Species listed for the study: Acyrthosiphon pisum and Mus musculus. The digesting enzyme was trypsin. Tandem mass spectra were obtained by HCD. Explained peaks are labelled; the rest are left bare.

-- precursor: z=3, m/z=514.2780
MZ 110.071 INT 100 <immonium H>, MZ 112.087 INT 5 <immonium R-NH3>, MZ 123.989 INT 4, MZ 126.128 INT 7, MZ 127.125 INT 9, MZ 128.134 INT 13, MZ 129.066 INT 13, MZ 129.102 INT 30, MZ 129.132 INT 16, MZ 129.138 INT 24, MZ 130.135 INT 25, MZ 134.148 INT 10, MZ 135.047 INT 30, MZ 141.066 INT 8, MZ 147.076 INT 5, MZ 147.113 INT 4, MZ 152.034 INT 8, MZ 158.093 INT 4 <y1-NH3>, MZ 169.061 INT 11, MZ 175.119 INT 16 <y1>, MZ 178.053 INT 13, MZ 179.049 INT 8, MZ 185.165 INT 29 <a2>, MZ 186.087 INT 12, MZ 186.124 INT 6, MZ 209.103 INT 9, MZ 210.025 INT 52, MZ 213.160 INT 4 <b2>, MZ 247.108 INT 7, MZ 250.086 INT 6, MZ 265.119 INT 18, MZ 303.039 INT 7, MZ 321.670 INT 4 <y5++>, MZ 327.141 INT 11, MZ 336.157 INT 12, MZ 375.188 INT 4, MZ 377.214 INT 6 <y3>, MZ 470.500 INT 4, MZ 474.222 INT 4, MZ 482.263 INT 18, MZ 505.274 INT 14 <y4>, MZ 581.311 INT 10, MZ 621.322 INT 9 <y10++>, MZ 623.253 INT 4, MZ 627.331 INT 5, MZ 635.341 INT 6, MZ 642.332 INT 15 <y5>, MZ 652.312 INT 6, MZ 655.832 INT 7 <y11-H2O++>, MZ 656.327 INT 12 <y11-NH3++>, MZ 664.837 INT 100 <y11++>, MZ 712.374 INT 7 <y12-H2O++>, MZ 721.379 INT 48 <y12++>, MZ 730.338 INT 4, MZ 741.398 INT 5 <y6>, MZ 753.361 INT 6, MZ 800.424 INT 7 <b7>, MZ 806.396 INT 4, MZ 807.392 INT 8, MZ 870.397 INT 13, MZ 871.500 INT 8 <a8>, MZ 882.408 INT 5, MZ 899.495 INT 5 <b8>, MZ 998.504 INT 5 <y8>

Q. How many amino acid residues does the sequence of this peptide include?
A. 13 residues.

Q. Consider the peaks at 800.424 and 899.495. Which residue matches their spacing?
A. The gap amounts to 99.071; the matching residue is valine (V) at residue mass 99.068.

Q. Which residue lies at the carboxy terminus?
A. Arginine (R)

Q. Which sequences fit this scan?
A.
1) VISSREQVHQTTR | 99%

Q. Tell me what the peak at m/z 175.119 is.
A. Peak at m/z 175.119, assigned y1: the last residue (R), charge 1+.

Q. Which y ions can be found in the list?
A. y1, y3, y4, y5, y6, y8, y10, y11 and y12.

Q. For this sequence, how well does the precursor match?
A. Referenced to the computed m/z of 514.2779, the error is +0.3 ppm.

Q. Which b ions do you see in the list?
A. b2, b7 and b8.